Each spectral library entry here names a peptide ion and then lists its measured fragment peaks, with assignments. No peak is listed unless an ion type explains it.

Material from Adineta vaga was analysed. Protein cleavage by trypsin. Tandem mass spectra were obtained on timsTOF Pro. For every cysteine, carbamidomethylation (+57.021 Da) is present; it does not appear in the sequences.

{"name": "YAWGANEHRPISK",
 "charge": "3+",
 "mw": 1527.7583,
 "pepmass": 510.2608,
 "peaks": [
  {"Mz": 1365.703, "RelativeIntensity": 56, "ion": "y12"},
  {"Mz": 1294.668, "RelativeIntensity": 100, "ion": "y11"},
  {"Mz": 1108.585, "RelativeIntensity": 86, "ion": "y10"},
  {"Mz": 1051.567, "RelativeIntensity": 15, "ion": "y9"},
  {"Mz": 1034.542, "RelativeIntensity": 10, "ion": "y9-NH3"},
  {"Mz": 866.485, "RelativeIntensity": 7, "ion": "y7"},
  {"Mz": 737.443, "RelativeIntensity": 11, "ion": "y6"},
  {"Mz": 719.430, "RelativeIntensity": 2, "ion": "y6-H2O"},
  {"Mz": 674.350, "RelativeIntensity": 5, "ion": "y12-H2O++"},
  {"Mz": 600.386, "RelativeIntensity": 10, "ion": "y5"},
  {"Mz": 545.787, "RelativeIntensity": 4, "ion": "y10-H2O++"},
  {"Mz": 504.305, "RelativeIntensity": 2, "ion": "internal-HRPI"},
  {"Mz": 444.285, "RelativeIntensity": 4, "ion": "y4"},
  {"Mz": 315.144, "RelativeIntensity": 3, "ion": "internal-AWG"},
  {"Mz": 235.109, "RelativeIntensity": 4, "ion": "b2"},
  {"Mz": 207.114, "RelativeIntensity": 5, "ion": "a2"}
]}
Conf.: 99%

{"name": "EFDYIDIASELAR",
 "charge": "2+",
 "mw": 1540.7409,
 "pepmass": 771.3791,
 "peaks": [
  {"Mz": 1265.633, "RelativeIntensity": 12, "ion": "y11"},
  {"Mz": 1150.614, "RelativeIntensity": 7, "ion": "y10"},
  {"Mz": 987.549, "RelativeIntensity": 35, "ion": "y9"},
  {"Mz": 896.404, "RelativeIntensity": 4, "ion": "b7"},
  {"Mz": 878.399, "RelativeIntensity": 2, "ion": "b7-H2O"},
  {"Mz": 874.462, "RelativeIntensity": 100, "ion": "y8"},
  {"Mz": 783.322, "RelativeIntensity": 7, "ion": "b6"},
  {"Mz": 765.311, "RelativeIntensity": 4, "ion": "b6-H2O"},
  {"Mz": 759.433, "RelativeIntensity": 28, "ion": "y7"},
  {"Mz": 668.295, "RelativeIntensity": 8, "ion": "b5"},
  {"Mz": 650.283, "RelativeIntensity": 6, "ion": "b5-H2O"},
  {"Mz": 646.354, "RelativeIntensity": 56, "ion": "y6"},
  {"Mz": 640.298, "RelativeIntensity": 7, "ion": "a5"},
  {"Mz": 575.317, "RelativeIntensity": 14, "ion": "y5"},
  {"Mz": 555.207, "RelativeIntensity": 14, "ion": "b4"},
  {"Mz": 537.198, "RelativeIntensity": 9, "ion": "b4-H2O"},
  {"Mz": 527.215, "RelativeIntensity": 14, "ion": "a4"},
  {"Mz": 507.213, "RelativeIntensity": 4, "ion": "internal-DYID"},
  {"Mz": 488.282, "RelativeIntensity": 4, "ion": "y4"},
  {"Mz": 392.184, "RelativeIntensity": 3, "ion": "internal-DYI"},
  {"Mz": 392.145, "RelativeIntensity": 18, "ion": "b3"},
  {"Mz": 374.135, "RelativeIntensity": 13, "ion": "b3-H2O"},
  {"Mz": 263.103, "RelativeIntensity": 2, "ion": "internal-FD"},
  {"Mz": 259.109, "RelativeIntensity": 3, "ion": "b2-H2O"},
  {"Mz": 249.123, "RelativeIntensity": 3, "ion": "a2"}
]}
Conf.: 99%